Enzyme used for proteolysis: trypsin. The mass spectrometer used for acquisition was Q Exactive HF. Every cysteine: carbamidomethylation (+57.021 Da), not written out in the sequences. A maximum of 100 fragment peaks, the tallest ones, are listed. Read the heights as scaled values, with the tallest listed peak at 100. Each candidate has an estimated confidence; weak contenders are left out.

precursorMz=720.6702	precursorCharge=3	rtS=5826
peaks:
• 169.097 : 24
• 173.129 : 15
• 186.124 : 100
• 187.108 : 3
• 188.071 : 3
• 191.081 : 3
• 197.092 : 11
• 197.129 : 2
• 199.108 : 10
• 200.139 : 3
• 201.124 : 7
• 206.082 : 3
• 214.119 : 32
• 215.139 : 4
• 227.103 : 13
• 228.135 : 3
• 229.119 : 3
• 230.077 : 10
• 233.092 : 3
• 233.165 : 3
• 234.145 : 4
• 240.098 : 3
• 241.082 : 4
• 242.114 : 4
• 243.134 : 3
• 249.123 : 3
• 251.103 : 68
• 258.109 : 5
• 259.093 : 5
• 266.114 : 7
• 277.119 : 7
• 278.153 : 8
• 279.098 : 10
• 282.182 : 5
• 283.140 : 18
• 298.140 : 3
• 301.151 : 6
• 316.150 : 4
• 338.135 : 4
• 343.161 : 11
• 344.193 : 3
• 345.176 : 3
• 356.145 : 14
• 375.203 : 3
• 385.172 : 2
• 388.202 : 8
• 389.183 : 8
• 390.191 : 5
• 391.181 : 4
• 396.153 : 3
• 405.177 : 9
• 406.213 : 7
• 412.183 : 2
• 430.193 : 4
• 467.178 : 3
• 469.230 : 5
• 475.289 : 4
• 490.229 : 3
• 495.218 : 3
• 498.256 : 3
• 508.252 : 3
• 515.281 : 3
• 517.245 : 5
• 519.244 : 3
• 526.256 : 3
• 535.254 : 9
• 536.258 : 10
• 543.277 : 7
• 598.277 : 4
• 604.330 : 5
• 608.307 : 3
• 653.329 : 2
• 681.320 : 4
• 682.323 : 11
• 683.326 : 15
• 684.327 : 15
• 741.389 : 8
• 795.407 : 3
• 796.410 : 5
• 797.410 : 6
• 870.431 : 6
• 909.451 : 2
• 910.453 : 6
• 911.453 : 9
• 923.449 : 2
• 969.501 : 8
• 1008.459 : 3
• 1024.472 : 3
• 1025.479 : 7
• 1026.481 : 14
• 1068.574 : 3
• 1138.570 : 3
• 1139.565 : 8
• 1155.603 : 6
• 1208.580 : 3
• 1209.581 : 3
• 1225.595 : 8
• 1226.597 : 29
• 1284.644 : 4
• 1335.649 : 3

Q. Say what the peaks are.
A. 234.15 -> y2 | 475.29 -> y4 | 604.33 -> y5 | 741.39 -> y6 | 870.43 -> y7 | 969.50 -> y8 | 1068.57 -> y9 | 1155.60 -> y10 | 1284.64 -> y11 | 279.10 -> b2 | 344.19 -> y3-H2O | 345.18 -> y3-NH3 | 1138.57 -> y10-NH3 | 251.10 -> a2

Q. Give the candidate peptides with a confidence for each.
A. DYEPEELESVVEHEIQSK
Reliability: confident
Runners-up: none in contention
Probably mixed in: NVSLDNLFEQMK/2 at m/z 719.36, with 214.12 -> b2 | 278.15 -> y2 | 301.15 -> b3 | 406.21 -> y3 | 535.25 -> y4 | 682.32 -> y5 | 795.41 -> y6 | 909.45 -> y7 | 1024.47 -> y8